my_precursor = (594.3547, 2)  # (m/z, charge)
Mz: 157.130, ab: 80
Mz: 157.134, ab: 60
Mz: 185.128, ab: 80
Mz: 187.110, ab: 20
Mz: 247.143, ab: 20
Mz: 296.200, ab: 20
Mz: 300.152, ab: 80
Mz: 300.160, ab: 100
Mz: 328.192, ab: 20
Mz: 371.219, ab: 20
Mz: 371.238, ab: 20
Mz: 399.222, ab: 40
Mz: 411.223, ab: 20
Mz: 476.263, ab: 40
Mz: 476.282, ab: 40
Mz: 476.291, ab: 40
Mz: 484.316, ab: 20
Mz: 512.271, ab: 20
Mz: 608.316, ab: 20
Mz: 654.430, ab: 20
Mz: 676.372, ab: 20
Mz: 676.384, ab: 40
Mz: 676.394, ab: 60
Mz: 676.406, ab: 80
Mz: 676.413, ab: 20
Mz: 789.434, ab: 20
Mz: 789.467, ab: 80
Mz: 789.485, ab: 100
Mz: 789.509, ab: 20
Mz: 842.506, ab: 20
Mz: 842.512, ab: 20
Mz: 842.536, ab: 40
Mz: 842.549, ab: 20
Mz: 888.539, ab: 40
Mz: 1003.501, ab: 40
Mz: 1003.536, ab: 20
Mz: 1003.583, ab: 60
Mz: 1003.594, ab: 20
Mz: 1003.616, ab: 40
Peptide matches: {"ALDVLTVSELK": "confident, 99%"}
PTMs: none | Molecular formula: C53H94N12O18 | Monoisotopic mass: 1186.6809 Da | Share of listed intensity explained: 30% | Bonds covered: 5 of 10 | Protein: CBM20 domain-containing protein (CHLRE_06g269650v5, A8HW77) | Observed mass: 1186.695 Da
Fragment ions:
Mz: 157.130, ab: 80, id: unassigned
Mz: 157.134, ab: 60, id: a2
Mz: 185.128, ab: 80, id: b2
Mz: 187.110, ab: 20, id: unassigned
Mz: 247.143, ab: 20, id: unassigned
Mz: 296.200, ab: 20, id: unassigned
Mz: 300.152, ab: 80, id: b3
Mz: 300.160, ab: 100, id: unassigned
Mz: 328.192, ab: 20, id: unassigned
Mz: 371.219, ab: 20, id: unassigned
Mz: 371.238, ab: 20, id: unassigned
Mz: 399.222, ab: 40, id: b4
Mz: 411.223, ab: 20, id: unassigned
Mz: 476.263, ab: 40, id: y4
Mz: 476.282, ab: 40, id: unassigned
Mz: 476.291, ab: 40, id: unassigned
Mz: 484.316, ab: 20, id: unassigned
Mz: 512.271, ab: 20, id: unassigned
Mz: 608.316, ab: 20, id: unassigned
Mz: 654.430, ab: 20, id: unassigned
Mz: 676.372, ab: 20, id: unassigned
Mz: 676.384, ab: 40, id: y6
Mz: 676.394, ab: 60, id: unassigned
Mz: 676.406, ab: 80, id: unassigned
Mz: 676.413, ab: 20, id: unassigned
Mz: 789.434, ab: 20, id: unassigned
Mz: 789.467, ab: 80, id: y7
Mz: 789.485, ab: 100, id: unassigned
Mz: 789.509, ab: 20, id: unassigned
Mz: 842.506, ab: 20, id: unassigned
Mz: 842.512, ab: 20, id: unassigned
Mz: 842.536, ab: 40, id: unassigned
Mz: 842.549, ab: 20, id: unassigned
Mz: 888.539, ab: 40, id: y8
Mz: 1003.501, ab: 40, id: unassigned
Mz: 1003.536, ab: 20, id: unassigned
Mz: 1003.583, ab: 60, id: unassigned
Mz: 1003.594, ab: 20, id: unassigned
Mz: 1003.616, ab: 40, id: unassigned

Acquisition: In terms of species, the sample is from Chlamydomonas reinhardtii. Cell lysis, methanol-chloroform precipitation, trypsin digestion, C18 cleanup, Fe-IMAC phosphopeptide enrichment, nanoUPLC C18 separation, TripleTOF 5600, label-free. The peptides result from digestion with trypsin. Run on TripleTOF 5600.